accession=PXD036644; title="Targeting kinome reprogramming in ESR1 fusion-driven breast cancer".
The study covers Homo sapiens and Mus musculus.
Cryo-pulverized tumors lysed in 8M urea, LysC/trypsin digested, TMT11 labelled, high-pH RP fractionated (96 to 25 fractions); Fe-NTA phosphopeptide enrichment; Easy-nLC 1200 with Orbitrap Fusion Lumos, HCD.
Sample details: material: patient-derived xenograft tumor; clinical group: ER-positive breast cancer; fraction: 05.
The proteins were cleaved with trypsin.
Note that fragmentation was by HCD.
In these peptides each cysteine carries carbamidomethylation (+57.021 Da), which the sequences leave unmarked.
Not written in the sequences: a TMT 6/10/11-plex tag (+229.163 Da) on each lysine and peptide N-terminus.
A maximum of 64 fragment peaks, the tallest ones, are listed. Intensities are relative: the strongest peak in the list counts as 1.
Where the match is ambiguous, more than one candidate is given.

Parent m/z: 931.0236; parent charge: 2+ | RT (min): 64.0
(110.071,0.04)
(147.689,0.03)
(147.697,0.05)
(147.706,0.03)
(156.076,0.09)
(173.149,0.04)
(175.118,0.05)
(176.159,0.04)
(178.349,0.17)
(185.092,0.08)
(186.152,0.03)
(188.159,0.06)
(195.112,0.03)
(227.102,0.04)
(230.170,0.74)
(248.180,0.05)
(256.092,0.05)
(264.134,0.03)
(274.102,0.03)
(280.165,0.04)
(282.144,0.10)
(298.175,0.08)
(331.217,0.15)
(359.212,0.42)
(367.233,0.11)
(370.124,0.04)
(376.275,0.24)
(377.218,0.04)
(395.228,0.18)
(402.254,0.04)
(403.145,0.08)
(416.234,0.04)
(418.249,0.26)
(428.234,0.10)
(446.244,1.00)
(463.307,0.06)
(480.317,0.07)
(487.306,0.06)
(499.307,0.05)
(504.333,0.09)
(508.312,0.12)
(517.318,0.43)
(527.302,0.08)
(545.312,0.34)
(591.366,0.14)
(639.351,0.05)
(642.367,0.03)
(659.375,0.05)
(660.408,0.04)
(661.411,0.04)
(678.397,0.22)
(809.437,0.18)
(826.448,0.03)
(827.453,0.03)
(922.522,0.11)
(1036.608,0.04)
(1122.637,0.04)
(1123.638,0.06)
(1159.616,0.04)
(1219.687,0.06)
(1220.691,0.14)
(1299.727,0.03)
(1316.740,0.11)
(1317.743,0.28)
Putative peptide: ESVPPSIIMSSQK 99%
PTMs: only the fixed ones
Elemental formula: C76[13C]8H143N17[15N]2O25S
Theoretical neutral mass: 1860.0432 Da
Error: -5.7 ppm
Backbone bonds with an ion: 12 of 12
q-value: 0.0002
Precursor neutral mass: 1860.033 Da
Assigned peaks: y1+ +K = 376.275 | y2+ +Q = 504.333 | y3+ +S = 591.366 | y4+ +S = 678.397 | y5+ +M = 809.437 | y6+ +I = 922.522 | y8+ +SI = 1122.637 | y9+ +P = 1219.687 | y10+ +P = 1316.740 | b1+ +E = 359.212 | b2+ +S = 446.244 | b3+ +V = 545.312 | b4+ +P = 642.367 | b6+ +PS = 826.448 | y2-NH3+ = 487.306 | y10-NH3+ = 1299.727 | b2-H2O+ = 428.234 | b3-H2O+ = 527.302 | a1+ = 331.217 | a2+ = 418.249 | a3+ = 517.318 | int(PS) = 185.092 | int(PP) = 195.112 | int(PPS-H2O) = 264.134 | int(PSI-H2O) = 280.165 | int(PPS) = 282.144 | int(PSI) = 298.175 | int(PPSI) = 395.228 | int(PPSII) = 508.312 | int(PPSIIM) = 639.351 | whole tag = 230.170 | b6+ 13C = 827.453 | y8+ 13C = 1123.638